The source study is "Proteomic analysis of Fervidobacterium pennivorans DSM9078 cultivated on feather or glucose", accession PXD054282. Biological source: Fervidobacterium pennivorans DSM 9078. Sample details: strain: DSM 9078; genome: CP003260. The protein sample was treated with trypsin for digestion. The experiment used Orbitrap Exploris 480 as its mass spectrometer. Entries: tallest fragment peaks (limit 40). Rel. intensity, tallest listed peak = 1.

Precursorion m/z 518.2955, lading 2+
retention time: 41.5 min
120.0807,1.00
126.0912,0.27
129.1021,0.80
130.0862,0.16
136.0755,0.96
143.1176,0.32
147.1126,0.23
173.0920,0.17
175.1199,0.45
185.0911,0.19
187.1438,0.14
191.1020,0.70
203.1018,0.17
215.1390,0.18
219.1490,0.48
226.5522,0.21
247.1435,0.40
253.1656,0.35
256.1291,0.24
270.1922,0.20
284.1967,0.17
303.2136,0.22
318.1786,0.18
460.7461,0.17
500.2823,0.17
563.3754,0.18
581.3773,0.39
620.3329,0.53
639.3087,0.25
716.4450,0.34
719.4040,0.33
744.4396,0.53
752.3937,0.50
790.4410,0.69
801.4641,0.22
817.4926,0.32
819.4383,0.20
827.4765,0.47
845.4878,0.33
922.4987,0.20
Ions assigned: 136.0755 -> imm(Y), 191.1020 -> y2, 744.4396 -> b6, 827.4765 -> b7-H2O, 581.3773 -> b5, 253.1656 -> b2-NH3, 716.4450 -> a6, 845.4878 -> b7, 817.4926 -> a7, 270.1922 -> b2, 922.4987 -> y8, 173.0920 -> y2-H2O
Call: LRPLTYTTA - secure, 99%
Mods: none
Formula: C47H78N12O14
Precursor mass error: +0.4 ppm
Bonds covered: 5 of 8
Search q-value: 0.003
From protein: Glucose-1-phosphate thymidylylransferase, long form (Ferpe_1869, H9UEH5)
Taxon: Fervidobacterium pennivorans
Observed mass: 1034.576 Da
Residues the ladder does not order: P3-T5, T8-A9